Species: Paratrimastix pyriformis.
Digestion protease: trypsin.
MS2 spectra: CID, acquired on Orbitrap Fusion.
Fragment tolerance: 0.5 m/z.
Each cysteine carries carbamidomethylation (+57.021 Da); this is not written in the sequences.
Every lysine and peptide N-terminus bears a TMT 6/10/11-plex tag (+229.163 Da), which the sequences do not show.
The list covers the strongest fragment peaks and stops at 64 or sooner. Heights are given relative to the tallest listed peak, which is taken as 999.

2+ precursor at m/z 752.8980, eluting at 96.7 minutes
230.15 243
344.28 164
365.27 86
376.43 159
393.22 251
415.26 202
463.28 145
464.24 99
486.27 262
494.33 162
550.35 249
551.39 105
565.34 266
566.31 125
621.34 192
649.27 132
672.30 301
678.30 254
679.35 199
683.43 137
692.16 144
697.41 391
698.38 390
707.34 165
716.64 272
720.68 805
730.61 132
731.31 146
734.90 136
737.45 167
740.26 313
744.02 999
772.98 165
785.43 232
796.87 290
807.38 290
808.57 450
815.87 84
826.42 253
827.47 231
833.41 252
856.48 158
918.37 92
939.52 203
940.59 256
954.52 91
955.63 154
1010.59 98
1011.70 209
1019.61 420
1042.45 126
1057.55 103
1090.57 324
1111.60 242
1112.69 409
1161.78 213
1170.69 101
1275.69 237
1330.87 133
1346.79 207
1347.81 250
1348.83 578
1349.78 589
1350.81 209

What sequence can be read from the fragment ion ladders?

Precursor neutral mass is 1503.781 Da (m/z 752.8980, charge state 2+).

The y series goes from the C-terminus, and its starting value is water plus a proton (19.018):
y? 649.27: +630.25 = an open gap
y? 833.41: +184.14 = a gap that fits A + L/I, or P + S (order open)
y? 1019.61: +186.20 = W
y? 1090.57: +70.96 = A
Mass difference, last y ion to MH+: 414.22 = a gap that fits A + N, or G + Q, after taking off the terminal +229.16 (order open)

From a start of one proton (1.007), the b ions read from the N-terminal end:
b1 344.28: +343.27 = N with the terminal +229.16
b2 415.26: +70.98 = A
b3 486.27: +71.01 = A
b4 672.30: +186.03 = W
b5 785.43: +113.13 = L/I
b6 856.48: +71.05 = A
b8 1057.55: +201.07 = a gap that fits N + S (order open)
b9 1170.69: +113.14 = L/I
Beyond the last b ion, up to the whole peptide (MH+, less water): 316.09 = a gap that fits C(+57.02) + R (order open)

Reading, N- to C-terminus: NAAWLA[gap 201.07]L[gap 316.09] (unresolved stretches are given as masses). Mass does not tell L from I, so L stands for either.

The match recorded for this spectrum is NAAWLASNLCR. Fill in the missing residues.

SN weighs 201.075, for the gap of 201.07.
C[Carbamidomethyl]R weighs 316.132, for the gap of 316.09.
Calculated mass 1503.782 Da; observed 1503.781 Da.

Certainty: 99%
Fragment matches: 744.02: precursor-H2O²⁺, 1019.61: y8, 1090.57: y9, 672.30: b4, 486.27: b3, 833.41: y7, 785.43: b5, 415.26: b2, 344.28: b1, 856.48: b6, 649.27: y5, 1057.55: b8, 1170.69: b9